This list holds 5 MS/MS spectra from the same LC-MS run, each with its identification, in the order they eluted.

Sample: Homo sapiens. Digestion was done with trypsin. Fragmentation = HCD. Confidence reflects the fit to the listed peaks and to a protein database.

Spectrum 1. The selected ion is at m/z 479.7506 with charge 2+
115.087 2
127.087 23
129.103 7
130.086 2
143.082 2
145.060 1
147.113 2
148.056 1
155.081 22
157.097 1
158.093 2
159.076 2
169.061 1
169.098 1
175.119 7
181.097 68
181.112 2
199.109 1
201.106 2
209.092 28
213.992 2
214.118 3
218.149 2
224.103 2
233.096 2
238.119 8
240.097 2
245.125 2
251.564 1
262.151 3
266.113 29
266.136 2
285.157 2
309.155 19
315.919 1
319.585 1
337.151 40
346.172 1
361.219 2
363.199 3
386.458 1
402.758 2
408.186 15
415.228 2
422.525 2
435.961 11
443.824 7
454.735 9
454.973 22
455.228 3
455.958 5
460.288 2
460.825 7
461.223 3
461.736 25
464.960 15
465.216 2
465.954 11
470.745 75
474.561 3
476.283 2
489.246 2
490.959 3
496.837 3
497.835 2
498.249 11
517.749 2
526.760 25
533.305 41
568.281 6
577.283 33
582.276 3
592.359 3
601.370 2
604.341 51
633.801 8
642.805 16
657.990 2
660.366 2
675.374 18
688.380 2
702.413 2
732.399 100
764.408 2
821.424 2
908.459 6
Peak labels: 175.119 y1 | 262.151 y2 | 363.199 y3 | 476.283 y4 | 533.305 y5 | 604.341 y6 | 675.374 y7 | 732.399 y8 | 415.228 y9 2+ | 158.093 y1-NH3 | 245.125 y2-NH3 | 346.172 y3-NH3 | 209.092 b2-H2O | 266.113 b3-H2O | 337.151 b4-H2O | 408.186 b5-H2O | 199.109 a2 | 470.745 precursor-H2O 2+ | 115.087 AA-CO internal | 127.087 PG-CO internal | 143.082 AA internal | 155.081 PG internal
Candidate: [Acetyl]-SPGAAGLTSR (prob. 99%)
Precursor error: -1.4 ppm
Taxon: Homo sapiens

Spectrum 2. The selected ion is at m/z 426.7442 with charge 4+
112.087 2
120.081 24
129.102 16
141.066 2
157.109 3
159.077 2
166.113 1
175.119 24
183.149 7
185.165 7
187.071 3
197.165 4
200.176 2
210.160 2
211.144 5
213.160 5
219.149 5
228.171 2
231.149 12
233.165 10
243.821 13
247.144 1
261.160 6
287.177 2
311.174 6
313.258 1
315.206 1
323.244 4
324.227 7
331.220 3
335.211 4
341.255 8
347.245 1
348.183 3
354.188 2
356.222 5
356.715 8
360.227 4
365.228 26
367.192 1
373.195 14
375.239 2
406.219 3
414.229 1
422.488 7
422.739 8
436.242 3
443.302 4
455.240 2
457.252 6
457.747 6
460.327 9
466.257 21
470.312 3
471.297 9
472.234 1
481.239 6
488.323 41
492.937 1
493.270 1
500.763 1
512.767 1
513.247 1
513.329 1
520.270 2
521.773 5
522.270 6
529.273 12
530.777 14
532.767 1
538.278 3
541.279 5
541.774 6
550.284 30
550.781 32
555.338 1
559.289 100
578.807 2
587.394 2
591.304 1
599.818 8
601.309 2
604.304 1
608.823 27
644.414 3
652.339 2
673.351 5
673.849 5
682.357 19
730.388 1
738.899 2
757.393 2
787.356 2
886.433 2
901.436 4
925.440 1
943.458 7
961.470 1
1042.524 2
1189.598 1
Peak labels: 175.119 y1 | 331.220 y2 | 166.113 y2 2+ | 365.228 y5 2+ | 243.821 y5 3+ | 422.739 y6 2+ | 466.257 y7 2+ | 311.174 y7 3+ | 530.777 y8 2+ | 354.188 y8 3+ | 559.289 y9 2+ | 373.195 y9 3+ | 608.823 y10 2+ | 406.219 y10 3+ | 682.357 y11 2+ | 455.240 y11 3+ | 738.899 y12 2+ | 492.937 y12 3+ | 228.171 b2 | 341.255 b3 | 488.323 b4 | 587.394 b5 | 644.414 b6 | 157.109 y1-H2O | 356.222 y5-H2O 2+ | 356.715 y5-NH3 2+ | 414.229 y6-NH3 2+ | 457.252 y7-H2O 2+ | 457.747 y7-NH3 2+ | 521.773 y8-H2O 2+ | 522.270 y8-NH3 2+ | 550.284 y9-H2O 2+ | 550.781 y9-NH3 2+ | 599.818 y10-H2O 2+ | 673.351 y11-H2O 2+ | 673.849 y11-NH3 2+ | 730.388 y12-NH3 2+ | 210.160 b2-H2O | 211.144 b2-NH3 | 323.244 b3-H2O | 324.227 b3-NH3 | 470.312 b4-H2O | 471.297 b4-NH3 | 200.176 a2 | 313.258 a3 | 460.327 a4 | 422.488 precursor-NH3 4+ | 159.077 GE-CO internal | 185.165 VL-CO internal | 187.071 GE internal | 213.160 VL internal | 219.149 FV-CO internal | 233.165 LF-CO internal | 247.144 FV internal | 261.160 LF internal | 360.227 VLF internal | 555.338 IRER internal | 112.087 immonium R-NH3 | 120.081 immonium F | 493.270 y12 3+ iso1
Candidate: KVLFVGESDIRERR (prob. 99%)
Precursor error: -0.1 ppm
Taxon: Homo sapiens

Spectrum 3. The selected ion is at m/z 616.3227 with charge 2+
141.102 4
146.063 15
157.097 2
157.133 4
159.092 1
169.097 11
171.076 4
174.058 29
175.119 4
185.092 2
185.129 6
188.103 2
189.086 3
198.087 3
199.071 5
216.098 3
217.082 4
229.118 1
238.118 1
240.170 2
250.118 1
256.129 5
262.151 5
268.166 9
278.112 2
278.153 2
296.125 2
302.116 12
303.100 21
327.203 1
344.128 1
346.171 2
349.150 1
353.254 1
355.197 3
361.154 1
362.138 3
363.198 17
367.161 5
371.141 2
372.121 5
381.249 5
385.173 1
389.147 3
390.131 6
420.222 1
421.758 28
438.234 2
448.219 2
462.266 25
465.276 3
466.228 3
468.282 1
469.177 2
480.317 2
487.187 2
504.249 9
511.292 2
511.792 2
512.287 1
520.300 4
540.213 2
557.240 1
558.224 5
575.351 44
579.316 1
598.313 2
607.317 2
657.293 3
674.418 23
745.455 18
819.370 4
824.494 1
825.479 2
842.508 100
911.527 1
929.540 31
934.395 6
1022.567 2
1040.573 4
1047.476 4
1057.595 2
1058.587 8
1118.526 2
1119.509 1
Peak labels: 175.119 y1 | 262.151 y2 | 363.198 y3 | 462.266 y4 | 575.351 y5 | 674.418 y6 | 745.455 y7 | 842.508 y8 | 421.758 y8 2+ | 929.540 y9 | 465.276 y9 2+ | 1057.595 y10 | 346.171 y3-NH3 | 824.494 y8-H2O | 825.479 y8-NH3 | 911.527 y9-H2O | 1040.573 y10-NH3 | 520.300 y10-H2O 2+ | 607.317 precursor-H2O 2+ | 141.102 PA-CO internal | 157.097 SP-CO internal | 169.097 PA internal | 171.076 TS-H2O internal | 185.092 SP internal | 188.103 QS-CO internal | 189.086 TS internal | 198.087 QS-H2O internal | 216.098 QS internal | 238.118 SPA-H2O internal | 256.129 SPA internal | 268.166 PAV internal | 355.197 SPAV internal | 381.249 PAVL internal | 480.317 PAVLV internal
Candidate: [Carbamyl]-MQSPAVLVTSR (prob. 90%)
Precursor error: -6.7 ppm
Taxon: Homo sapiens

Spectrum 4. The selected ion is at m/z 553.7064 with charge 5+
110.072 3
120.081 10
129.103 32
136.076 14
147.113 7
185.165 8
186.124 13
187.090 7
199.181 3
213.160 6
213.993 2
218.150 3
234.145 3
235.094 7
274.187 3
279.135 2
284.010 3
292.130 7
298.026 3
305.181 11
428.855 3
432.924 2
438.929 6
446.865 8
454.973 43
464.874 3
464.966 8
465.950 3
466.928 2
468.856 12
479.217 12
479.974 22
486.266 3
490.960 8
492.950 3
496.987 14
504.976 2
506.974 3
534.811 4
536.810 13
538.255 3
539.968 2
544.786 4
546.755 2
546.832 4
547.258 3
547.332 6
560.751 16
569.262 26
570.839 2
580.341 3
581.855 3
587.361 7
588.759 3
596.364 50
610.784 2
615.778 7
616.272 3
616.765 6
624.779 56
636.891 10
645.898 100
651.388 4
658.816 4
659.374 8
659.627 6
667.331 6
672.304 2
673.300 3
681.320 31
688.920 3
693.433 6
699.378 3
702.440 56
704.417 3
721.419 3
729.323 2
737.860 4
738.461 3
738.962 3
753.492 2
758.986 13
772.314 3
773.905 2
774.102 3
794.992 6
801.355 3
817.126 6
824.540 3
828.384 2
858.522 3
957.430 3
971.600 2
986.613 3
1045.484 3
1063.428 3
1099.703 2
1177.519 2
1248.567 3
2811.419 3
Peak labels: 147.113 y1 | 218.150 y2 | 305.181 y3 | 580.341 y5 | 651.388 y6 | 546.832 y10 2+ | 596.364 y11 2+ | 645.898 y12 2+ | 702.440 y13 2+ | 758.986 y14 2+ | 186.124 b2 | 729.323 b7 | 828.384 b8 | 957.430 b9 | 479.217 b9 2+ | 560.751 b10 2+ | 1248.567 b11 | 624.779 b11 2+ | 681.320 b12 2+ | 737.860 b13 2+ | 129.103 y1-H2O | 704.417 y7-H2O | 587.361 y11-H2O 2+ | 636.891 y12-H2O 2+ | 693.433 y13-H2O 2+ | 615.778 b11-H2O 2+ | 616.272 b11-NH3 2+ | 185.165 LV-CO internal | 213.160 LV internal | 292.130 YQ internal | 110.072 immonium H | 120.081 immonium F | 136.076 immonium Y
Candidate: GKMMSGHVEYQILVVTRLAAFKSAK (prob. 99%)
Precursor error: +1.0 ppm
Taxon: Homo sapiens

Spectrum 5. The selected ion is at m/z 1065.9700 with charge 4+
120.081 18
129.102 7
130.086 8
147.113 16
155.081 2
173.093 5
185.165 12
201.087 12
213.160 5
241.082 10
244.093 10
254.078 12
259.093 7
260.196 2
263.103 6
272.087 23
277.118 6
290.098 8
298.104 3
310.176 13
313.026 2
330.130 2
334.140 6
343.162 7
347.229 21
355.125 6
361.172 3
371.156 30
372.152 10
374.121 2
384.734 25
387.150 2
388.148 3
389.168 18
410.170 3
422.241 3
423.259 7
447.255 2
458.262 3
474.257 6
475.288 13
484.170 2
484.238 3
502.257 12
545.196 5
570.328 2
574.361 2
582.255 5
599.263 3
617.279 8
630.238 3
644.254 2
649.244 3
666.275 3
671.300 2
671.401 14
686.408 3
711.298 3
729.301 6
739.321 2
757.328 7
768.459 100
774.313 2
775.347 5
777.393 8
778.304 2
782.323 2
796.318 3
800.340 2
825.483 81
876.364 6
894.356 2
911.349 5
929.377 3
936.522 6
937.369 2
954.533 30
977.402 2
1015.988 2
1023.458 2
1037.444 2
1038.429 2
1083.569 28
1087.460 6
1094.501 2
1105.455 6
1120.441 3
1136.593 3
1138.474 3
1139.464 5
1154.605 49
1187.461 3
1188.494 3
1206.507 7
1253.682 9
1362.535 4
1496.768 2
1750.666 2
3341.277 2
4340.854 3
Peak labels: 147.113 y1 | 260.196 y2 | 347.229 y3 | 475.288 y4 | 574.361 y5 | 671.401 y6 | 768.459 y7 | 384.734 y7 2+ | 825.483 y8 | 954.533 y9 | 1083.569 y10 | 1154.605 y11 | 1253.682 y12 | 1496.768 y14 | 290.098 b3 | 389.168 b4 | 502.257 b5 | 617.279 b6 | 775.347 b8 | 977.402 b10 | 1105.455 b11 | 1206.507 b12 | 1750.666 b17 | 129.102 y1-H2O | 130.086 y1-NH3 | 458.262 y4-NH3 | 936.522 y9-H2O | 1136.593 y11-H2O | 272.087 b3-H2O | 371.156 b4-H2O | 484.238 b5-H2O | 599.263 b6-H2O | 757.328 b8-H2O | 1087.460 b11-H2O | 1188.494 b12-H2O | 361.172 a4 | 474.257 a5 | 155.081 GP internal | 173.093 EA-CO internal | 185.165 VL-CO internal | 201.087 EA internal | 213.160 VL internal | 241.082 EE-H2O internal | 244.093 QD internal | 259.093 EE internal | 263.103 FD internal | 277.118 FE internal | 330.130 EEA internal | 334.140 AFD internal | 343.162 DQV internal | 372.152 QDQ internal | 374.121 DEE internal | 387.150 EEQ internal | 388.148 TGND internal | 410.170 FDF internal | 422.241 PPVQ internal | 120.081 immonium F
Candidate: DSSVLDGTDSQTGNDEEAFDFFEEQDQVAEEGPPVQSLK via the M+1 peak (prob. 90%)
Taxon: Homo sapiens